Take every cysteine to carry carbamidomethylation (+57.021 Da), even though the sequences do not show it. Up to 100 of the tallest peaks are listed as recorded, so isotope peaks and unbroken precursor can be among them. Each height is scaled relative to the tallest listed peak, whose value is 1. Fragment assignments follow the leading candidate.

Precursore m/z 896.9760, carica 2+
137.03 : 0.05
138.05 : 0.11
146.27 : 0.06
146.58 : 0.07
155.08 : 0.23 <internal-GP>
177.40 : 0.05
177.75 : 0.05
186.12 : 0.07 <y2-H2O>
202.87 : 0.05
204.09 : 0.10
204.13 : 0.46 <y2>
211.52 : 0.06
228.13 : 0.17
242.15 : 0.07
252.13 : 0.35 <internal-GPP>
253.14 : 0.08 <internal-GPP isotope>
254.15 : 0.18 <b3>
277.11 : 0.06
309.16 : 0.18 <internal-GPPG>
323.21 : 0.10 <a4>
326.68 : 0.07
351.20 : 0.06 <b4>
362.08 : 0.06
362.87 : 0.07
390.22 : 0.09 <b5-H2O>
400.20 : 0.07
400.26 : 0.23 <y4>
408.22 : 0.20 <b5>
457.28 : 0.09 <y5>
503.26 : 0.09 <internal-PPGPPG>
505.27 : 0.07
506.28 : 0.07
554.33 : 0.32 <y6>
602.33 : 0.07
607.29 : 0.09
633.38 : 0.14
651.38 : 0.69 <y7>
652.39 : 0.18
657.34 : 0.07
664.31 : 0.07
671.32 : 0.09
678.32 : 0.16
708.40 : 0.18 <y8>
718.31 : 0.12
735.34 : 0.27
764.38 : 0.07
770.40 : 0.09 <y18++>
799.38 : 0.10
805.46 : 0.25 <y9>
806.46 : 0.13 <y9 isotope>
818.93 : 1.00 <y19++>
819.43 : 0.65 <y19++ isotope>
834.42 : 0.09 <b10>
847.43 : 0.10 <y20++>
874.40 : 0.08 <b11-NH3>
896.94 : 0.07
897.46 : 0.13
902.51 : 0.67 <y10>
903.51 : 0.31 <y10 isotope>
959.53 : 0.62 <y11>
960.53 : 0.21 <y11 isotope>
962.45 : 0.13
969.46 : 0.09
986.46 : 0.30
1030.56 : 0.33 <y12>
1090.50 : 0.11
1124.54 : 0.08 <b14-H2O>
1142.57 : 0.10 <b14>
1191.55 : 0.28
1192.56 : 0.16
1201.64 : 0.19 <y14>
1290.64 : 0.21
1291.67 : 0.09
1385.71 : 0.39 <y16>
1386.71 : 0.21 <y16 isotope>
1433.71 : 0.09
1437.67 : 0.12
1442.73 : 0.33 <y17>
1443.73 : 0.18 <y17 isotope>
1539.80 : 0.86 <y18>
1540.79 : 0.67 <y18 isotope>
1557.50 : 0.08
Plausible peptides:
#1 VGPPGPSGNAGPPGPPGPVGK	0.90
PTMs: none
Explained intensity: 71%
Cleavages seen: 16 of 20
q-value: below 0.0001
Source protein: Collagen alpha-1(I) chain (Col1a1, P11087)
Protein positions: 872-892
Protein's organism: Mus musculus
Observed mass: 1791.937 Da
Residues whose order the peaks leave open: P6-S7, G8-N9, P18-V19, G20-K21

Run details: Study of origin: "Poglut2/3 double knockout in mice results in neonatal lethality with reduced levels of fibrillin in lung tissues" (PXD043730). Species sampled: Mus musculus. Protease for the digest: trypsin. Spectra were acquired by HCD fragmentation; the instrument was Q Exactive.